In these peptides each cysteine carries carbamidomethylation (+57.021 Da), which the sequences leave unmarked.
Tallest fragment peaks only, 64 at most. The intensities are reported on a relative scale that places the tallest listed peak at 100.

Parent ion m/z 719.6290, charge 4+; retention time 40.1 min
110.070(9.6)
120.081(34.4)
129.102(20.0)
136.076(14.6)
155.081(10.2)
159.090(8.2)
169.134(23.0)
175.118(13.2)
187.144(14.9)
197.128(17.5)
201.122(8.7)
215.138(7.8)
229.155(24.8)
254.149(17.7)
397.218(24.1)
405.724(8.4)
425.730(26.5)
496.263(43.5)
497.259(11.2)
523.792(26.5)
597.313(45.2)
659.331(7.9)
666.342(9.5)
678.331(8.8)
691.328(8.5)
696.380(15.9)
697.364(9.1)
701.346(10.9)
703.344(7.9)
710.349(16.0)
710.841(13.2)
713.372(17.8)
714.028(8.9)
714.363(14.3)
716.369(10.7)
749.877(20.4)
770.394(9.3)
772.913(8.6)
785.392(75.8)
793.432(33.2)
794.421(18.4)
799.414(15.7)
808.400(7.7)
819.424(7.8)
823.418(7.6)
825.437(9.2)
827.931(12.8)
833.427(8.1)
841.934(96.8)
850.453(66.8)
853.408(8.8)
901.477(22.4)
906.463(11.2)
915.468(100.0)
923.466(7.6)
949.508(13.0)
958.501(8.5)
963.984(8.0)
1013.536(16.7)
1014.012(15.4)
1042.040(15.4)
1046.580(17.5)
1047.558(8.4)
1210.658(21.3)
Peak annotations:
y1	175.118
y4	496.263
y5	597.313
y6	696.380
y7	793.432
y7++	397.218
y8	850.453
y8++	425.730
y9	949.508
y10	1046.580
y10++	523.792
y19+++	697.364
b2	215.138
b8	923.466
b13++	749.877
b14++	785.392
b15++	841.934
b16++	915.468
b17++	963.984
b18++	1013.536
b19++	1042.040
y8-NH3	833.427
b2-H2O	197.128
b16-H2O++	906.463
a2	187.144
int(GP)	155.081
int(VT)	201.122
int(PVG)	254.149
immonium H	110.070
immonium F	120.081
Call: TLDSQQLHSRGFQALFPVGPVTPSHR
How sure: 0.99
Could also be: nothing close
Mods: none
Formula: C128H199N39O37
Mass error: -0.7 ppm
Intensity explained: 66%
Precursor neutral mass: 2874.487 Da
Stretches of unproven order: T1-L2, D3-L7, S9-Q13, P23-H25

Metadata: The sample: run type: standard. Peptide fragmentation: HCD. These are synthetic peptides, not a digest.